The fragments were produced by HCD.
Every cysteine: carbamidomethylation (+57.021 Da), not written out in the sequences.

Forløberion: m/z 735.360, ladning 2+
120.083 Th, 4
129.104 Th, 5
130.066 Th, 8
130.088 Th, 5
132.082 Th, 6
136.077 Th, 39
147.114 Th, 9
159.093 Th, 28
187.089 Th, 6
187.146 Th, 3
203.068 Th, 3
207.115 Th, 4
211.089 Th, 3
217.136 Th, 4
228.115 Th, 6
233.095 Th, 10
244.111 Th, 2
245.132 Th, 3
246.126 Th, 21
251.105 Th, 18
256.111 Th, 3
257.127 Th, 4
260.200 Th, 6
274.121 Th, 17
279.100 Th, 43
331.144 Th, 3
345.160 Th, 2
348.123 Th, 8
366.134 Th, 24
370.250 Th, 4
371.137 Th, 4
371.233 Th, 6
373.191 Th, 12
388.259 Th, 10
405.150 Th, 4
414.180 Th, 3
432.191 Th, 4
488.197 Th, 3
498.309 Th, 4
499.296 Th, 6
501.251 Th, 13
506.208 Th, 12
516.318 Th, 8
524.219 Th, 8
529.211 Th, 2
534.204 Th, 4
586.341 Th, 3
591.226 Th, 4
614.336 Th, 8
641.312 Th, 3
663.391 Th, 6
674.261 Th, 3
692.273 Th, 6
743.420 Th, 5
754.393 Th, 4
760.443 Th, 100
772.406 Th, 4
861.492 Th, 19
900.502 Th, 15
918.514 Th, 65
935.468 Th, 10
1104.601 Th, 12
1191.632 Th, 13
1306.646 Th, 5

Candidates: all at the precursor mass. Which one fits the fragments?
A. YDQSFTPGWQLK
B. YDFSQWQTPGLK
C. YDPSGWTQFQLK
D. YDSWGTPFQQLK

The peptide is YDSWGTPFQQLK (D).

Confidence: 0.99
Peak annotations: 147.114 [y1 +K], 260.200 [y2 +L], 388.259 [y3 +Q], 516.318 [y4 +Q], 663.391 [y5 +F], 760.443 [y6 +P], 861.492 [y7 +T], 918.514 [y8 +G], 1104.601 [y9 +W], 1191.632 [y10 +S], 1306.646 [y11 +D], 279.100 [b2 +YD], 366.134 [b3 +S], 129.104 [y1-18], 130.088 [y1-17], 370.250 [y3-18], 371.233 [y3-17], 498.309 [y4-18], 499.296 [y4-17], 743.420 [y6-17], 900.502 [y8-18], 348.123 [b3-18], 534.204 [b4-18], 591.226 [b5-18], 692.273 [b6-18], 251.105 [a2], 203.068 [int(DS)], 217.136 [int(PF-28)], 244.111 [int(WG)], 245.132 [int(PF)], 246.126 [int(SW-28)], 256.111 [int(SW-18)], 257.127 [int(QQ)], 274.121 [int(SW)], 331.144 [int(SWG)], 345.160 [int(WGT)], 373.191 [int(PFQ)], 432.191 [int(SWGT)], 501.251 [int(PFQQ)], 614.336 [int(PFQQL)], 120.083 [Imm-F], 136.077 [Imm-Y], 159.093 [Imm-W]